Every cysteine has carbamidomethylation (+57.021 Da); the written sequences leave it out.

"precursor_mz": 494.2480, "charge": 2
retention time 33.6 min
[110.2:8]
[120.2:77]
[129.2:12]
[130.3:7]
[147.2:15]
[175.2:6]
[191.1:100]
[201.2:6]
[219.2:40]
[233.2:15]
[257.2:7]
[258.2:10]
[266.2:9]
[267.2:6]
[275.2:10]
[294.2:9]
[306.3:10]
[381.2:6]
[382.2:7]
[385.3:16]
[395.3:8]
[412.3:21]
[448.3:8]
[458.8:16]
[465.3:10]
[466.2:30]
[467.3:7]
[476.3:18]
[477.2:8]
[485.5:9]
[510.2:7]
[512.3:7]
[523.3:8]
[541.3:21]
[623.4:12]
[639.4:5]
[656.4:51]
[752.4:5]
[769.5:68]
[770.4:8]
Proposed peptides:
  AFLDEHQK [high, 99%]
Modified residues: none; Elemental formula: C44H66N12O14; Precursor mass error: -0.7 ppm; Intensity explained: 74%; Backbone bonds with an ion: 7 of 7; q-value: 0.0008
Fragment assignments:
[110.2:8] [imm. H]
[120.2:77] [imm. F]
[129.2:12] [y(1)-H2O]
[130.3:7] [n/a]
[147.2:15] [y(1)]
[175.2:6] [n/a]
[191.1:100] [a(2)]
[201.2:6] [b(2)-H2O]
[219.2:40] [b(2)]
[233.2:15] [n/a]
[257.2:7] [y(2)-H2O]
[258.2:10] [y(2)-NH3]
[266.2:9] [n/a]
[267.2:6] [n/a]
[275.2:10] [y(2)]
[294.2:9] [n/a]
[306.3:10] [n/a]
[381.2:6] [n/a]
[382.2:7] [n/a]
[385.3:16] [y(6)++]
[395.3:8] [y(3)-NH3]
[412.3:21] [y(3)]
[448.3:8] [n/a]
[458.8:16] [y(7)++]
[465.3:10] [n/a]
[466.2:30] [n/a]
[467.3:7] [n/a]
[476.3:18] [n/a]
[477.2:8] [n/a]
[485.5:9] [prec-H2O++]
[510.2:7] [n/a]
[512.3:7] [n/a]
[523.3:8] [y(4)-H2O]
[541.3:21] [y(4)]
[623.4:12] [n/a]
[639.4:5] [y(5)-NH3]
[656.4:51] [y(5)]
[752.4:5] [y(6)-NH3]
[769.5:68] [y(6)]
[770.4:8] [y(6) isotope]

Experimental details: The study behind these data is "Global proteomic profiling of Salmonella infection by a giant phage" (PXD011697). The sample under study is from Salmonella phage SPN3US. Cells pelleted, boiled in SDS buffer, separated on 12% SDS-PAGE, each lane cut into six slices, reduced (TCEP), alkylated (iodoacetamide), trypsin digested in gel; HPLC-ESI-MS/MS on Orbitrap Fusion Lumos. Sample details: material: cells; medium: M9CA medium with glucose. The digestion used trypsin. Measurements were performed with Orbitrap Fusion Lumos as the instrument. MS2 resolution: low (0.5 m/z tolerance).